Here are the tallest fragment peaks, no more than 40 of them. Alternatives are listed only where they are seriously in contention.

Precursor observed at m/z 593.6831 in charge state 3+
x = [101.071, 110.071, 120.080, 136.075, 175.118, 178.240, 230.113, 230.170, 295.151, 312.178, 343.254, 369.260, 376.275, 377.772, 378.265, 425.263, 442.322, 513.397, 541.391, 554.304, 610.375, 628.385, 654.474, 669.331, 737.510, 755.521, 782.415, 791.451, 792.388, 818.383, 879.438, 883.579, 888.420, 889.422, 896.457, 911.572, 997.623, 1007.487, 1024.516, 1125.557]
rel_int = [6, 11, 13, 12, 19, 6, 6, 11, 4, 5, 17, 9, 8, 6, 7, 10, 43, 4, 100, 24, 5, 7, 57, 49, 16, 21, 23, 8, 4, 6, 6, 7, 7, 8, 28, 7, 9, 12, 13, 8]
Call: [+229.1629]-LVVITQNIDELHR
How sure: very high, 99%
Intensity explained: 82%
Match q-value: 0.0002
Protein match: NAD-dependent protein deacylase sirtuin-5, mitochondrial (SIRT5, A0ABI7Y312)
Protein positions: 135-147
Precursor neutral mass: 1778.027 Da
Order not fixed by the main ion series: none
Interpreted peaks: 541.391 (b3), 654.474 (b4), 669.331 (y5), 442.322 (b2), 896.457 (y7), 554.304 (y4), 782.415 (y6), 755.521 (b5), 175.118 (y1), 343.254 (b1), 737.510 (b5-H2O), 1024.516 (y8), 1007.487 (y8-NH3), 230.170 (intact tag), 110.071 (imm H), 425.263 (y3), 997.623 (b7), 1125.557 (y9), 883.579 (b6), 230.113 (TQ internal), 101.071 (imm Q), 879.438 (y7-NH3), 312.178 (y2), 513.397 (a3), 295.151 (y2-NH3)

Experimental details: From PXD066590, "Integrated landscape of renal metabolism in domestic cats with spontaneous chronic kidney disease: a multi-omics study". The sample derives from Felis catus. Sample conditions: material: kidney medulla. Enzymatic digestion was performed using trypsin. Recorded on Orbitrap Fusion Lumos.